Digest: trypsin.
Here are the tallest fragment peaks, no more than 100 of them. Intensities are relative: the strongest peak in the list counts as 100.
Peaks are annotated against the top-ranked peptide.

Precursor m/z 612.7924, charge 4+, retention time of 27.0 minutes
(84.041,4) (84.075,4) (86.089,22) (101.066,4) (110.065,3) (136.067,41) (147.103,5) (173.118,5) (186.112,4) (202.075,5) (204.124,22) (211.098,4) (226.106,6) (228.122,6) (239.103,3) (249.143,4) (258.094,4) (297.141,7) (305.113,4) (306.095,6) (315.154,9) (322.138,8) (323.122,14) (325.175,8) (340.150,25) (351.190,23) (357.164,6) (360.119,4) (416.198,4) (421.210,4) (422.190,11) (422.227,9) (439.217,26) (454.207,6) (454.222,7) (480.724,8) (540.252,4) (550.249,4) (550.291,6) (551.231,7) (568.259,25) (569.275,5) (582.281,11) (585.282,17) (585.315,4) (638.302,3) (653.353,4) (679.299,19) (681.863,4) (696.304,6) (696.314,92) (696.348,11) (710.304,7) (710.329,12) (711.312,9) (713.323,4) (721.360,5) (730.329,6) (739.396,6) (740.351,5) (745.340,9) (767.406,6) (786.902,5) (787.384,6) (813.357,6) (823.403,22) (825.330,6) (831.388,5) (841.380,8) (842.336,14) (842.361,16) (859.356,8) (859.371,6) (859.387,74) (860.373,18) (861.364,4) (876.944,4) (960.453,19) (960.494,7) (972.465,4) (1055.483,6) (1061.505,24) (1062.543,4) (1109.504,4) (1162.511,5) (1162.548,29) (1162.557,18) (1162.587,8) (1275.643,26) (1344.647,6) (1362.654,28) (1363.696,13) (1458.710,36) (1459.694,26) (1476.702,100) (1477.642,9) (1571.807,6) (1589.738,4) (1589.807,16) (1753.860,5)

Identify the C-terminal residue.
K, lysine.

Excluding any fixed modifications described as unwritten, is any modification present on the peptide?
Yes. On the peptide: carbamidomethylation on C16.

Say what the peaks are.
422.227 [y_4] | 550.291 [y_5 +Q] | 710.329 [y_6 +C[Carbamidomethyl]] | 823.403 [y_7 +L] | 960.453 [y_8 +H] | 1061.505 [y_9 +T] | 1162.557 [y_10 +T] | 1275.643 [y_11 +L] | 1362.654 [y_12 +S] | 1476.702 [y_13 +N] | 1589.807 [y_14 +L] | 876.944 [y_15++ +Y] | 439.217 [b_4] | 568.259 [b_5 +E] | 696.314 [b_6 +Q] | 859.387 [b_7 +Y] | 972.465 [b_8 +L] | 1344.647 [y_12-H2O] | 1458.710 [y_13-H2O] | 1459.694 [y_13-NH3] | 1571.807 [y_14-H2O] | 786.902 [y_14-NH3++] | 421.210 [b_4-H2O] | 550.249 [b_5-H2O] | 551.231 [b_5-NH3] | 679.299 [b_6-NH3] | 841.380 [b_7-H2O] | 842.361 [b_7-NH3] | 831.388 [a_7] | 454.222 [internal PQVE] | 582.281 [internal PQVEQ] | 745.340 [internal PQVEQY]

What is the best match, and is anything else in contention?
1. NPQVEQYLNSLTTHLC[Carbamidomethyl]QAFGK (99%)

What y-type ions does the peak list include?
y4, y5, y6, y7, y8, y9, y10, y11, y12, y13, y14 and y15.

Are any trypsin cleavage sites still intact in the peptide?
None.

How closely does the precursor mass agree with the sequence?
Theoretical m/z = 612.8049, thus error = -20.3 ppm.